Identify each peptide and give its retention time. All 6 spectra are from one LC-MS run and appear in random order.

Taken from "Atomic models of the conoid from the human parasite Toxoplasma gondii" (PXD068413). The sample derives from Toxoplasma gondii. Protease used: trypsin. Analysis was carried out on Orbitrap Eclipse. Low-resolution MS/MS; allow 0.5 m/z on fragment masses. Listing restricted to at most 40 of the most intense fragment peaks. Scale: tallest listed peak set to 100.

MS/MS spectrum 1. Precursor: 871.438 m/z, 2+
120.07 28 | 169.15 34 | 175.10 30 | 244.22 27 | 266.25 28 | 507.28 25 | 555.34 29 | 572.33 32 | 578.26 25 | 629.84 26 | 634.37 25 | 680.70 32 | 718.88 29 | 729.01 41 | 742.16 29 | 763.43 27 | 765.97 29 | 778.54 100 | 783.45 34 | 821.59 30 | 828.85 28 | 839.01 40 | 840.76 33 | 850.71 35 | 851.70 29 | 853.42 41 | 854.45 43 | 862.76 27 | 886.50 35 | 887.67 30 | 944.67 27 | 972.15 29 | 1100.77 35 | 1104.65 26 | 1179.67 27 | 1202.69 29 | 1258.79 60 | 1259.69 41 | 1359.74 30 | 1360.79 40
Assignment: VSPVTGPC[Carbamidomethyl]GPFAPSNVR [0.99]
Assignments: 120.07 is imm F; 169.15 is b2-18; 175.10 is y1; 266.25 is b3-18; 555.34 is y5-17; 572.33 is y5; 629.84 is y12(2+); 680.70 is y13(2+); 778.54 is y15(2+); 862.76 is prec-18(2+); 944.67 is y9; 1104.65 is y10; 1258.79 is y12; 1259.69 is y12+i; 1359.74 is y13
tR = 56.2 min

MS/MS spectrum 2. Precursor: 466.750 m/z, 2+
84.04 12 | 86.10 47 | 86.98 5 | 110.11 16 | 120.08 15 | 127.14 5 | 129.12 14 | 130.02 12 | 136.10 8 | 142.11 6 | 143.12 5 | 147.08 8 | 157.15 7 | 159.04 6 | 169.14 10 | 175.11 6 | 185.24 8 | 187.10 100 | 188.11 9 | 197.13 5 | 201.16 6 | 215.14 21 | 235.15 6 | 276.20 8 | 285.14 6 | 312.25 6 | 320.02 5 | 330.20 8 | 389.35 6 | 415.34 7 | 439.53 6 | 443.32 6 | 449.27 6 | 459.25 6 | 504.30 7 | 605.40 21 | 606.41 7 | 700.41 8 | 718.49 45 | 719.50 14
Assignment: DVLTDLEK [0.99]
Assignments: 86.10 is imm L/I; 129.12 is y1-18; 147.08 is y1; 187.10 is a2; 197.13 is b2-18; 215.14 is b2; 276.20 is y2; 389.35 is y3; 504.30 is y4; 605.40 is y5; 606.41 is y5+i; 700.41 is y6-18; 718.49 is y6; 719.50 is y6+i
tR = 55.6 min

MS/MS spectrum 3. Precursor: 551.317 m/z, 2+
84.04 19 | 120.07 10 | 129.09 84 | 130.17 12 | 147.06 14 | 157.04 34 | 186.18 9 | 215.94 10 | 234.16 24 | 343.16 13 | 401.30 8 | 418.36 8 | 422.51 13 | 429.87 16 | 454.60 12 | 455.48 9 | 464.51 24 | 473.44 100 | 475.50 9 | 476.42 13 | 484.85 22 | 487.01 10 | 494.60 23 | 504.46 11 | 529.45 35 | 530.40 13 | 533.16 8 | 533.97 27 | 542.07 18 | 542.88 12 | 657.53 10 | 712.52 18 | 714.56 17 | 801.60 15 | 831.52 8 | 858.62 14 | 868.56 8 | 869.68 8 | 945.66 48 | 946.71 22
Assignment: GVSGSGKPVVSK [0.99]
Assignments: 129.09 is a2 or y1-18; 147.06 is y1; 157.04 is b2; 234.16 is y2; 401.30 is y8(2+); 429.87 is y9(2+); 464.51 is y10-18(2+); 473.44 is y10(2+); 529.45 is y5; 530.40 is y5+i; 657.53 is y6; 714.56 is y7; 801.60 is y8; 858.62 is y9; 868.56 is b10; 945.66 is y10; 946.71 is y10+i
tR = 12.3 min

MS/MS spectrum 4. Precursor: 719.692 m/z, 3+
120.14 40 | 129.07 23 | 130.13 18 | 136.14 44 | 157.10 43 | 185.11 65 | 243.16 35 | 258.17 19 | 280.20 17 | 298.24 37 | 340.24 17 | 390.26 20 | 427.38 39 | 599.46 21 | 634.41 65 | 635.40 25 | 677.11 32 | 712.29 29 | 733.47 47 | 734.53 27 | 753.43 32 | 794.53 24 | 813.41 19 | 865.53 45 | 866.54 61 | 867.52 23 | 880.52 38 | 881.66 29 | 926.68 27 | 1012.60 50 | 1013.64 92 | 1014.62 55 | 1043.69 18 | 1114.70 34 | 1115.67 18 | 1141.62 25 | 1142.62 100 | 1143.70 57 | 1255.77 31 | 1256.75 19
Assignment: KEDLLLESGEYFVTEEQK [0.99]
Assignments: 120.14 is imm F; 136.14 is imm Y; 599.46 is b5; 634.41 is y5; 635.40 is y5+i; 733.47 is y6; 734.53 is y6+i; 753.43 is b13-18(2+); 880.52 is y7; 1043.69 is y8; 1114.70 is b10; 1115.67 is b10+i
tR = 76.2 min

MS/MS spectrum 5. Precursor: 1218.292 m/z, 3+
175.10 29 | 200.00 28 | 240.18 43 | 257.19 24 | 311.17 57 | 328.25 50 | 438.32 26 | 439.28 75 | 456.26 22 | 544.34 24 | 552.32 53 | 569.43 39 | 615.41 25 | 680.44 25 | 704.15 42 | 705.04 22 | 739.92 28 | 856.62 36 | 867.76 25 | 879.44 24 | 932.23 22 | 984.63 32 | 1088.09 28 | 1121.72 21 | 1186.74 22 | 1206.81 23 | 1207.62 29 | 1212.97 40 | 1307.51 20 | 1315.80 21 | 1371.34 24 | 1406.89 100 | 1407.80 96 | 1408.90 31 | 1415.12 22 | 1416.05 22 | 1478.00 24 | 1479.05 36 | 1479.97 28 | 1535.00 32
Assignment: QQAQLQQAQQAQQAQLQGAQAPSTHQLQAQLQR [0.99]
Assignments: 175.10 is y1; 240.18 is b2-17; 257.19 is b2; 328.25 is b3; 438.32 is b4-18; 439.28 is b4-17; 456.26 is b4; 544.34 is y4; 569.43 is b5; 615.41 is y5; 680.44 is b6-17; 704.15 is y12(2+); 856.62 is y7; 867.76 is y16(2+); 879.44 is b8-17; 984.63 is y8; 1121.72 is y9; 1206.81 is y22-18(2+) or b11-17; 1406.89 is y12; 1407.80 is y12+i; 1415.12 is y26(2+); 1478.00 is y13; 1479.05 is y27(2+)
tR = 56.0 min

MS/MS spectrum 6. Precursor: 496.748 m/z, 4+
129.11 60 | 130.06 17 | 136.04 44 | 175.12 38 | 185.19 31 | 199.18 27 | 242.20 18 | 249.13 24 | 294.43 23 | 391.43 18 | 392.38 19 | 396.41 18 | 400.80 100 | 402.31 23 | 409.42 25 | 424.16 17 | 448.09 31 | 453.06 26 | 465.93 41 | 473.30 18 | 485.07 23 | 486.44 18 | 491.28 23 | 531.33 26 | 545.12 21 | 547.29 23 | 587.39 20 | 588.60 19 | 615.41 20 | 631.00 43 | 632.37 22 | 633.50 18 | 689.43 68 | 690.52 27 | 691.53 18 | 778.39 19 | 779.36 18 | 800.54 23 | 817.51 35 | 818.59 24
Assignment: IKEEDEM[Oxidation]YLQGTEVKR [0.99]
Assignments: 136.04 is imm Y; 175.12 is y1; 242.20 is b2; 402.31 is y3; 409.42 is y7(2+); 465.93 is y8(2+); 531.33 is y4; 547.29 is y9(2+); 615.41 is b5 or y5-17; 632.37 is y5; 689.43 is y6; 690.52 is y6+i; 817.51 is y7; 818.59 is y7+i
tR = 26.9 min